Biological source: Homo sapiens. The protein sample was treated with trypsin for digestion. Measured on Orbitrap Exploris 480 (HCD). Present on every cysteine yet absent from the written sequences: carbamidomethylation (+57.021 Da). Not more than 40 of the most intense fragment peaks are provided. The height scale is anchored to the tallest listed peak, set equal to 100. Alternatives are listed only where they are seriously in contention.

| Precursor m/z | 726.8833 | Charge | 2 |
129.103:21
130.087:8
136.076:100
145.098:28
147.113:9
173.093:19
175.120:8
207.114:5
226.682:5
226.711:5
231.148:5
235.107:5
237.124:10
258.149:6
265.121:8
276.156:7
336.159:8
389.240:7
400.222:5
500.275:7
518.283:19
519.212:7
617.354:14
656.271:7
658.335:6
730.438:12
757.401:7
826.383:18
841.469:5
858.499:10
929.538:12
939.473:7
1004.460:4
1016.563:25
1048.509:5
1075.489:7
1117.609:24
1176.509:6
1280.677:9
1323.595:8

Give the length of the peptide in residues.
It contains 13 residues.

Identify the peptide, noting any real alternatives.
TAYTSAQLVELEK (confidence 0.99)

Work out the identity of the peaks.
129.10 -> y1-H2O; 130.09 -> y1-NH3; 136.08 -> imm Y; 145.10 -> a2; 147.11 -> y1; 173.09 -> b2; 207.11 -> internal-AY-CO; 235.11 -> internal-AY; 237.12 -> internal-YT-CO; 258.15 -> y2-H2O; 265.12 -> internal-YT; 276.16 -> y2; 336.16 -> b3; 389.24 -> y3; 400.22 -> internal-SAQL; 500.28 -> y4-H2O; 518.28 -> y4; 617.35 -> y5; 730.44 -> y6; 841.47 -> y7-NH3; 858.50 -> y7; 929.54 -> y8; 1016.56 -> y9; 1117.61 -> y10; 1280.68 -> y11
Looks chimeric with: LRVCEVCSAYLGLHDNDR (3+, m/z 726.35): 175.12 -> y1; 658.34 -> b5; 757.40 -> b6; 826.38 -> y7; 939.47 -> y8